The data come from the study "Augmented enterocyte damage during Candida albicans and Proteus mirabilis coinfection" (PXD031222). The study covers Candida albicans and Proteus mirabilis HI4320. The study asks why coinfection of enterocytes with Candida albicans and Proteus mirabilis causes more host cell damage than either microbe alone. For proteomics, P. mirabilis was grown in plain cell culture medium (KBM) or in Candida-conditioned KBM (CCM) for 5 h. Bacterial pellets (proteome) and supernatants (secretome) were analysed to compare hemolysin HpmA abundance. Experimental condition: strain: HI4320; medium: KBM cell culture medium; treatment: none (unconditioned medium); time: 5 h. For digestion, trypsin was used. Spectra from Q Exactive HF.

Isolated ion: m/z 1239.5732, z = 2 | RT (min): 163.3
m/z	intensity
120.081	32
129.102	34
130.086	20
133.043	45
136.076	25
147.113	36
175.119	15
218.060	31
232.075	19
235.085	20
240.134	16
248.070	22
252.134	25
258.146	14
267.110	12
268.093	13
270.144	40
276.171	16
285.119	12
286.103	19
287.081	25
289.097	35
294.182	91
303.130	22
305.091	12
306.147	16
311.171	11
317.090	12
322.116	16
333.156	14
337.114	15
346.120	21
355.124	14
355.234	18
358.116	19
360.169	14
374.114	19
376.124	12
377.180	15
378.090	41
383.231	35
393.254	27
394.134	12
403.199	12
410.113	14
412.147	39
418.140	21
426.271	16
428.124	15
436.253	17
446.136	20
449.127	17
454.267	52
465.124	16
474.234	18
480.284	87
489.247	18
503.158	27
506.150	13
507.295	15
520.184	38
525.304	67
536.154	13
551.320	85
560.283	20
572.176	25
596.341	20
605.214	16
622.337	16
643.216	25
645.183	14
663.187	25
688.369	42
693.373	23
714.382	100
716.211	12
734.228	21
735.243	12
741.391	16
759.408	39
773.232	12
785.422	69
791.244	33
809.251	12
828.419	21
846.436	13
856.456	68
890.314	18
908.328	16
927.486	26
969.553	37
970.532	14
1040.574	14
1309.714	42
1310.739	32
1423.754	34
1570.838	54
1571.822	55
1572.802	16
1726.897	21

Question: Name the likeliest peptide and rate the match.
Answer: ESSC(+57.02)GC(+57.02)AGVFNAPTALAAYASVFK
How sure: 99%
Other possibilities: none in contention

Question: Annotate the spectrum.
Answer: y1+ +K at 147.113, y2+ +F at 294.182, y3+ +V at 393.254, y4+ +S at 480.284, y5+ +A at 551.320, y6+ +Y at 714.382, y7+ +A at 785.422, y8+ +A at 856.456, y9+ +L at 969.553, y10+ +A at 1040.574, y13+ +APT at 1309.714, y14+ +N at 1423.754, y15+ +F at 1570.838, y17+ +GV at 1726.897, b8+ at 809.251, b9+ +V at 908.328, y1-H2O+ at 129.102, y1-NH3+ at 130.086, y2-H2O+ at 276.171, b3-H2O+ at 286.103, b4-H2O+ at 446.136, b5-H2O+ at 503.158, b6-H2O+ at 663.187, b7-H2O+ at 734.228, b8-H2O+ at 791.244, b9-H2O+ at 890.314, int ASV-H2O at 240.134, int APT-H2O at 252.134, int ASV at 258.146, int APT at 270.144, int SC(+57.02)G-H2O at 287.081, int GC(+57.02)A at 289.097, int SC(+57.02)G at 305.091, int AAY at 306.147, int FNA at 333.156, int GC(+57.02)AG at 346.120, int AAYA at 377.180, int C(+57.02)GC(+57.02) at 378.090, int PTAL at 383.231, int C(+57.02)GC(+57.02)A at 449.127, int PTALA at 454.267, int SC(+57.02)GC(+57.02) at 465.124, int PTALAA at 525.304, imm. F at 120.081, imm. C(cam) at 133.043, imm. Y at 136.076

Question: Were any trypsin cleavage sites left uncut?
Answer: None were missed.

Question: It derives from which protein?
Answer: Dihydroorotase (pyrC, B4EYX5, Proteus mirabilis), residues 262 to 285.